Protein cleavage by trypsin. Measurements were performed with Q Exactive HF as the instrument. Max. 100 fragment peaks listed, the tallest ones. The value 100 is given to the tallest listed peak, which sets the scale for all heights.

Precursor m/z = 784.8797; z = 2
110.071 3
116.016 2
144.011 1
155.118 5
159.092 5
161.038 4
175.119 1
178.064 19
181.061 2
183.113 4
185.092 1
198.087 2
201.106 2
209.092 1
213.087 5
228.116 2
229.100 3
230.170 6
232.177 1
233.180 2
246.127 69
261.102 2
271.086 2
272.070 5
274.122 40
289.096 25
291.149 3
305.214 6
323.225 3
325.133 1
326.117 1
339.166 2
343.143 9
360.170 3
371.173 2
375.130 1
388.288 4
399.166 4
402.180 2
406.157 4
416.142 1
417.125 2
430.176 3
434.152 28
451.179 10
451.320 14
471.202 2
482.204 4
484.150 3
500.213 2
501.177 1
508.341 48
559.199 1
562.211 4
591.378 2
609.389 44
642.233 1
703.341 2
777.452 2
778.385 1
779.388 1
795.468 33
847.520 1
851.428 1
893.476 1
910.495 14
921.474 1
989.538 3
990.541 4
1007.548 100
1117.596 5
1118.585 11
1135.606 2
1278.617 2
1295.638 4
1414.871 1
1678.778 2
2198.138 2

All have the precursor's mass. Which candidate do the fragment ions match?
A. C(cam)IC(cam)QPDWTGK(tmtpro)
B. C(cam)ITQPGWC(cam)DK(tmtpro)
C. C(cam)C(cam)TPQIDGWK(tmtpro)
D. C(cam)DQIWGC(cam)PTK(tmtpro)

A, which is C(cam)IC(cam)QPDWTGK(tmtpro). Matched b and y fragment ions: 11 for A, 3 for B, 1 for C and 1 for D.

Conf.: 0.99
Identified fragments: W immonium 159.092, PD-CO internal 185.092, PD internal 213.087, a2 246.127, C(cam)Q-CO internal 261.102, b2 274.122, C(cam)Q internal 289.096, whole tag 305.214, PDW internal 399.166, IC(cam)Q internal 402.180, a3 406.157, b3-H2O 416.142, b3 434.152, y1 451.320, PDWT internal 500.213, C(cam)QPD internal 501.177, y2 508.341, b4 562.211, y3-H2O 591.378, y3 609.389, b5-NH3 642.233, y4-H2O 777.452, y4 795.468, y5-NH3 893.476, y5 910.495, y6-H2O 989.538, y6 1007.548, y7-H2O 1117.596, y7-NH3 1118.585, y7 1135.606, y8-NH3 1278.617, y8 1295.638